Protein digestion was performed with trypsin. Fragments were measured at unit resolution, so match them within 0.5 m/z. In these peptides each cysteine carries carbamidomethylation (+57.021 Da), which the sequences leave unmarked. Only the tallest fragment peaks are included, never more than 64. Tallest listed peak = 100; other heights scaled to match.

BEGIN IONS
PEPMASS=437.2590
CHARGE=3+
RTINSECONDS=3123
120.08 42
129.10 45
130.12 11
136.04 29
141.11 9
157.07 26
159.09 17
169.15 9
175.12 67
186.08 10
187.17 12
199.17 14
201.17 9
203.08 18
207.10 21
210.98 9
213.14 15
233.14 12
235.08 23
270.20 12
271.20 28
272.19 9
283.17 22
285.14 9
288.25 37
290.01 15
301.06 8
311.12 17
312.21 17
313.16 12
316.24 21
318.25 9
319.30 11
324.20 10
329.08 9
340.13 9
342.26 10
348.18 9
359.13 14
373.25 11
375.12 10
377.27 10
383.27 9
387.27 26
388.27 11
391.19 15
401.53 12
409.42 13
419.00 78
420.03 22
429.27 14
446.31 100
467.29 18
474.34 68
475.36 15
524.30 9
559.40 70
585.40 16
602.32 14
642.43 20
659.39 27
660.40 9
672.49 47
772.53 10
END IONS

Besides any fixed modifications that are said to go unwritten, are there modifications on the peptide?
No modifications to list.

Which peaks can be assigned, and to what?
120.08: imm F, 136.04: imm Y, 157.07: y1-H2O, 175.12: y1, 271.20: y2-NH3, 288.25: y2, 373.25: b3-H2O, 387.27: y3, 391.19: b3, 419.00: b7(2+), 474.34: y4, 475.36: y4 isotope, 559.40: b10-H2O(2+), 602.32: y5, 659.39: y6, 660.40: y6 isotope, 772.53: y7

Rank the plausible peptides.
VKYFLGQSVLR
Certainty: 0.99